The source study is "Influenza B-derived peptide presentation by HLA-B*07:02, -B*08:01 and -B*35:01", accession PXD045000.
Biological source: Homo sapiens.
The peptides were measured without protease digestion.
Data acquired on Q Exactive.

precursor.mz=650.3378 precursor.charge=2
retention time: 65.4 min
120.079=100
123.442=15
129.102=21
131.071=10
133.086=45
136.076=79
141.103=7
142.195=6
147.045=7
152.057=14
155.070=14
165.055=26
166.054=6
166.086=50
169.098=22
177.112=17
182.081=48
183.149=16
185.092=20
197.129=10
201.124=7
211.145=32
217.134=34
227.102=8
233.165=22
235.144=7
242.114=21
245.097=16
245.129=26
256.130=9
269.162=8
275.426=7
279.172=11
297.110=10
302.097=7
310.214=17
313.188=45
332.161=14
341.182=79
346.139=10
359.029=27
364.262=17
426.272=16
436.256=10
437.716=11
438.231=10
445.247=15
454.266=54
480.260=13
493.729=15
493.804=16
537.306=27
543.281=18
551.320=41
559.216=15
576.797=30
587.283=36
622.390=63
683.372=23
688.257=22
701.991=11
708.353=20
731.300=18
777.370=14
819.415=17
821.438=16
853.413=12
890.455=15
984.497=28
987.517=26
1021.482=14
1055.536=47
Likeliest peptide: FPAYLKGEDLF
Assignment confidence: confident
Lower-ranked matches: -
Mods: none | Chemical formula: C64H90N12O17 | Error: +4.9 ppm | Share of listed intensity explained: 29% | Backbone bonds with an ion: 7 of 10 | Organism: Homo sapiens | Precursor neutral mass: 1298.661 Da | Residues whose order the peaks leave open: K6-D9
Fragment annotation:
120.079	immonium F
136.076	immonium Y
166.086	y1
1055.536	y9
217.134	a2
576.797	y10^2
984.497	y8
245.129	b2
708.353	y6
821.438	y7
1021.482	b9
332.161	int PAY
279.172	y2
302.097	int GED